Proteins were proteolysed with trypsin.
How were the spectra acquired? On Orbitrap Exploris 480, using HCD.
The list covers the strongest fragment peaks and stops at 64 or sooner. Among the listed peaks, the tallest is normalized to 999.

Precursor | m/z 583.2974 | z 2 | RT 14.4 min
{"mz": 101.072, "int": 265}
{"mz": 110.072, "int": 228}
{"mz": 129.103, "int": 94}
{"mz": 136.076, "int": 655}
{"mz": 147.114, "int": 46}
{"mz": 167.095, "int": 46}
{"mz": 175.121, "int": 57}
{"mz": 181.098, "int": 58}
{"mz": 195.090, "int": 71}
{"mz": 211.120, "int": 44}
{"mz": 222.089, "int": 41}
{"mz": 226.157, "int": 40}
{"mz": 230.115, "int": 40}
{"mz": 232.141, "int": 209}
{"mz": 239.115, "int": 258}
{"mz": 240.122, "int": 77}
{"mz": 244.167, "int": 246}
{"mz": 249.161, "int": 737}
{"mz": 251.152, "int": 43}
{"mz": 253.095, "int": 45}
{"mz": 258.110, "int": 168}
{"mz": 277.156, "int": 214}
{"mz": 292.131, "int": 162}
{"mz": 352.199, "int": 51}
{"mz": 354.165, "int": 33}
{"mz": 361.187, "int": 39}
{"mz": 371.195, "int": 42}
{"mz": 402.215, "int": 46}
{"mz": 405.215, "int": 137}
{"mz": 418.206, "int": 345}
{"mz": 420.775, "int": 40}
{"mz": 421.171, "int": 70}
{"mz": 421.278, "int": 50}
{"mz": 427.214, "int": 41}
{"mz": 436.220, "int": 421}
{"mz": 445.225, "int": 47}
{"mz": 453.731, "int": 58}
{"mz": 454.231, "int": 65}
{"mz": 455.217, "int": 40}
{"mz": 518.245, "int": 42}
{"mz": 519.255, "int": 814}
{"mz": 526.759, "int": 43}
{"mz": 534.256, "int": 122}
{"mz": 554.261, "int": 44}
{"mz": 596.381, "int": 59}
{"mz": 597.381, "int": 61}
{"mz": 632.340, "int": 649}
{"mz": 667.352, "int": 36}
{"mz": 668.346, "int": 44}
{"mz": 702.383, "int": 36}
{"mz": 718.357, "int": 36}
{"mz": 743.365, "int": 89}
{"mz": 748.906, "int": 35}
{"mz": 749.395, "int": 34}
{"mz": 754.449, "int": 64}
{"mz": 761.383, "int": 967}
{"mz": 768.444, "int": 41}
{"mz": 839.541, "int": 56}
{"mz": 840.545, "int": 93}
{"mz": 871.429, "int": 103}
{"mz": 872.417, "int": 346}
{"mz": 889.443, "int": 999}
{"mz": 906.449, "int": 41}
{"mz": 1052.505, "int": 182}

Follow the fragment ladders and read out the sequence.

The neutral mass of the precursor (m/z 583.2974, 2+) is 1164.580 Da.

y ladder from the C-terminus, baseline water + proton = 19.018:
y1 175.121: +156.103 = R
y2 232.141: +57.020 = G
y3 361.187: +129.046 = E
y4 418.206: +57.019 = G
y5 519.255: +101.049 = T
y6 632.340: +113.085 = L/I
y7 761.383: +129.043 = E
y8 889.443: +128.060 = Q
y9 1052.505: +163.062 = Y
From the last y ion to the intact peptide (MH+): 113.08 = L/I

Series: b; read from: N-terminus; start: a proton (1.007):
b2 277.156: +276.149 = possibly L/I + Y
b3 405.215: +128.059 = Q
b4 534.256: +129.041 = E

Calculated mass 1164.578 Da; matched peptide LYQEITGEGR. The mass differences alone cannot distinguish L from I.

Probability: 99%
Assignments:
m/z 101.072: imm(Q)
m/z 136.076: imm(Y)
m/z 175.121: y1
m/z 230.115: int. QE-CO
m/z 232.141: y2
m/z 249.161: a2
m/z 258.110: int. QE
m/z 277.156: b2
m/z 292.131: int. YQ
m/z 361.187: y3
m/z 371.195: int. QEI
m/z 405.215: b3
m/z 418.206: y4
m/z 421.171: int. YQE
m/z 436.220: y8-H2O++
m/z 445.225: y8++
m/z 518.245: y9-NH3++
m/z 519.255: y5
m/z 526.759: y9++
m/z 534.256: b4
m/z 632.340: y6
m/z 743.365: y7-H2O
m/z 761.383: y7
m/z 871.429: y8-H2O
m/z 872.417: y8-NH3
m/z 889.443: y8
m/z 1052.505: y9